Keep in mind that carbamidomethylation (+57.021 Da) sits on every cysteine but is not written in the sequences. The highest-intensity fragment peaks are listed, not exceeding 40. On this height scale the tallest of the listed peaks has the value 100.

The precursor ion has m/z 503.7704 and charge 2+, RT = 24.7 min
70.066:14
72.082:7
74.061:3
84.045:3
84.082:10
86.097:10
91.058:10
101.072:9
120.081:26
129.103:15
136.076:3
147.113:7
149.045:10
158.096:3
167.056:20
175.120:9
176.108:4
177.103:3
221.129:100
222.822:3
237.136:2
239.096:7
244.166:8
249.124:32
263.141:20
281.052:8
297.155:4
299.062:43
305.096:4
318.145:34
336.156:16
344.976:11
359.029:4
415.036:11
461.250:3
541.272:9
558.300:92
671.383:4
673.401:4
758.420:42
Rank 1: TFSLPAQSR - almost certain, 99%
Modified residues: none
Calculated monoisotopic mass: 1005.5243 Da
Precursor mass error: +1.9 ppm
Matched intensity: 65%
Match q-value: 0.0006
Protein match: Uncharacterized protein (SMACR_01967, A0A8S8ZPQ4)
Organism: Sordaria macrospora
Measured neutral mass: 1005.526 Da
Fragment annotation:
a2	221.129
y5	558.300
y7	758.420
b3-18	318.145
b2	249.124
F immonium	120.081
b3	336.156
P immonium	70.066
L/I immonium	86.097
Q immonium	101.072
y1	175.120
y5-17	541.272
PAQ internal	297.155
y6	671.383
a1	74.061
Q-17 immonium	84.045
y4	461.250

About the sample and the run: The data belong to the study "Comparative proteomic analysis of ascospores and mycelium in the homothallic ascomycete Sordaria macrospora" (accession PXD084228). The analysed material came from Sordaria macrospora. Sample conditions: genotype: wild type; medium: SWG medium. Proteins were cut into peptides with trypsin. Mass spectrometer Q Exactive HF, fragmentation HCD.